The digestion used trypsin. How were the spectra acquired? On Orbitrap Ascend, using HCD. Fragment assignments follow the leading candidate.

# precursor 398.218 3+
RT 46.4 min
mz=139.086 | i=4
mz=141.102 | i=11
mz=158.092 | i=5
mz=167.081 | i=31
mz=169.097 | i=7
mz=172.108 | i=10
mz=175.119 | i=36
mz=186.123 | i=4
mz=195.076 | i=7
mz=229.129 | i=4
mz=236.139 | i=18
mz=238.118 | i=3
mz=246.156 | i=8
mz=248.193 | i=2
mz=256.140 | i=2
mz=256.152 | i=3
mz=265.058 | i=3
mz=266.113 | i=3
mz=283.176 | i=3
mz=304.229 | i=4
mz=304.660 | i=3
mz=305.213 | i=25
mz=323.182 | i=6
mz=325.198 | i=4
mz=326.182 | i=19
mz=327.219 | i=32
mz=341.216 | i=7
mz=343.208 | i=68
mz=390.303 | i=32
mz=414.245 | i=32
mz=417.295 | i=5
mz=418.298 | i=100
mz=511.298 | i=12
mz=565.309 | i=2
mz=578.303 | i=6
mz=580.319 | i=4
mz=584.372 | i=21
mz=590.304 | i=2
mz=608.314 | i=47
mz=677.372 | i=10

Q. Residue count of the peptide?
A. It has 8 residues.

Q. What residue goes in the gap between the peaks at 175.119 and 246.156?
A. The residue mass of alanine (A) is 71.037, which matches the gap of 71.037.

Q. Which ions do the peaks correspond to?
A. {"175.119": "y1", "246.156": "y2", "343.208": "y3", "172.108": "y3^2", "414.245": "y4", "511.298": "y5", "256.152": "y5^2", "418.298": "b1", "158.092": "y1-NH3", "229.129": "y2-NH3", "325.198": "y3-H2O", "326.182": "y3-NH3", "580.319": "y6-H3PO4", "677.372": "y7-H3PO4", "584.372": "b3-H3PO4", "390.303": "a1", "141.102": "int PA-CO", "169.097": "int PA", "265.058": "int PS[+79.9663]", "305.213": "tag ion"}

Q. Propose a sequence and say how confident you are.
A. {"[+304.2071]-LPS[+79.9663]PAPAR": "very high"}

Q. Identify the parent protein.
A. MICAL-like protein 2 (MICALL2, Q8IY33), residues 141 to 148.

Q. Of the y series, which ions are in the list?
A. y1, y2, y3, y4 and y5.

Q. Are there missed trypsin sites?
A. It has none.

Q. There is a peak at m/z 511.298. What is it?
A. That's y5 at m/z 511.298, in other words the last 5 residues (PAPAR), charge 1+.